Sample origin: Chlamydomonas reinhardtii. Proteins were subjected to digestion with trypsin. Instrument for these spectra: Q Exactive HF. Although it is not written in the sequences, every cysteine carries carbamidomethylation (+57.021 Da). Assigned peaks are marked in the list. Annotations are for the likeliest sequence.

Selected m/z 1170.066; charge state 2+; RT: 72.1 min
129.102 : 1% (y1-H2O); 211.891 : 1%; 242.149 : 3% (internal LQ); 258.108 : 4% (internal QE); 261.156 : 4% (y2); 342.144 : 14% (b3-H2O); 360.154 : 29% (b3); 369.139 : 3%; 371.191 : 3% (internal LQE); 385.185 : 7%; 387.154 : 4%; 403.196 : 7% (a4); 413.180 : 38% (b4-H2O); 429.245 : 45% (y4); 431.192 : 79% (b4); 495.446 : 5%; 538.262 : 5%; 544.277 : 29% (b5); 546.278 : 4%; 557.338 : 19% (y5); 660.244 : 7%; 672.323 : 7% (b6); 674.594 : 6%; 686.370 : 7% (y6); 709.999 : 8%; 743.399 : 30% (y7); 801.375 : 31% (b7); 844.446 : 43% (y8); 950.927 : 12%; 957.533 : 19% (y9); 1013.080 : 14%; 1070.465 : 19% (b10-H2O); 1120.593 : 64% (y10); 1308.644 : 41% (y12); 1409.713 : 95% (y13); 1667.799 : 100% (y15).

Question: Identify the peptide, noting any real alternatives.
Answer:
1. [Gln->pyro-Glu]-QFTALQEETGMYITGEKPANK (prob. 99%)

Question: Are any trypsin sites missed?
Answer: The peptide contains none.

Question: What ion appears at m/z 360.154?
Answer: m/z 360.154 is identified as b3, representing the first 3 residues (QFT), charge 1+.

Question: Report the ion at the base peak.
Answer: The ion observed at m/z 1667.799 is y15. It represents the last 15 residues (EETGMYITGEKPANK), charge 1+.